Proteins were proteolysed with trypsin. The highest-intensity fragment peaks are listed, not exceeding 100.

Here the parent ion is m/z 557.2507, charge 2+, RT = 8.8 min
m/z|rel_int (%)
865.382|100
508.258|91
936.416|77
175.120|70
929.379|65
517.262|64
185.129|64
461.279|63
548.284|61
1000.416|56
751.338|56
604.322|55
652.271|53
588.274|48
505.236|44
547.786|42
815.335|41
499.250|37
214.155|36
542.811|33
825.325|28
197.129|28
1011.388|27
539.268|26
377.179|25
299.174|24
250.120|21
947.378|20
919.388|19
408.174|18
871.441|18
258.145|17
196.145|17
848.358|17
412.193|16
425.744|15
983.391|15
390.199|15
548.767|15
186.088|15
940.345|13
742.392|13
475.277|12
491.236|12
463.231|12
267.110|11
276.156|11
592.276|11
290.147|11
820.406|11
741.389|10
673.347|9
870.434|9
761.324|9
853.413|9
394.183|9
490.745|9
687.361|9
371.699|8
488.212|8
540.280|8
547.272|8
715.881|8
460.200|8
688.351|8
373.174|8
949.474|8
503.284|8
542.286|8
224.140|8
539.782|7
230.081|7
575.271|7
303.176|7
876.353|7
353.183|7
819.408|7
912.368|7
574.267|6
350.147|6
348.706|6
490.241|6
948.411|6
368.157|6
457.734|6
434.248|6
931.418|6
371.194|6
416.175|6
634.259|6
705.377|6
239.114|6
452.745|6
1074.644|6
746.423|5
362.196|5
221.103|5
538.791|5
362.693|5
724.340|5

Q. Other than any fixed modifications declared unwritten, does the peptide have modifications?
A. Yep: oxidation on M5.

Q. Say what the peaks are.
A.
175.120	y1
290.147	y2
377.179	y3
505.236	y4
652.271	y5
815.335	y6
408.174	y6++
929.379	y7
1000.416	y8
185.129	b2
299.174	b3
488.212	y4-NH3
588.274	y5-CH4SO
634.259	y5-H2O
751.338	y6-CH4SO
865.382	y7-CH4SO
936.416	y8-CH4SO
983.391	y8-NH3

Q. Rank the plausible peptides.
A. IANYM[Oxidation]QSDR (prob. 0.99)
Likely co-fragmented peptide: QIEHTLNEK/2 at m/z 556.29, with y2 276.156, b3 371.194, y3 390.199, y4 503.284, y6 741.389, y7 870.434